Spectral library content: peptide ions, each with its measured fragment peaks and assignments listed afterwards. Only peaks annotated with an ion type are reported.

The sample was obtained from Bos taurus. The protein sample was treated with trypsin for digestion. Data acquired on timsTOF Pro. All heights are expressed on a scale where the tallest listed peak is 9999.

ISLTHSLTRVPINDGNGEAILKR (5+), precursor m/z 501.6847
• 2391.311,9999 [y(22)+]
• 2374.300,2264 [y(22)-NH3+]
• 2304.287,3347 [y(21)+]
• 2191.202,4272 [y(20)+]
• 2173.183,3049 [y(20)-H2O+]
• 2090.139,4633 [y(19)+]
• 2072.116,1754 [b(20)-NH3+]
• 1953.092,2279 [y(18)+]
• 1936.100,810 [y(18)-NH3+]
• 1849.023,415 [y(17)-NH3+]
• 1186.638,1561 [y(11)+]
• 1091.606,793 [b(10)-NH3+]
• 786.490,1576 [y(7)+]
• 729.467,536 [y(6)+]
• 651.699,1666 [y(18)+++]
• 603.356,452 [b(11)++]
• 600.417,4155 [y(5)+]
• 593.817,762 [y(11)++]
• 529.379,2296 [y(4)+]
• 505.290,359 [b(9)++]
• 498.287,471 [prec-NH3^5]
• 416.300,2126 [y(3)+]
• 303.214,842 [y(2)+]
ID confidence: very strong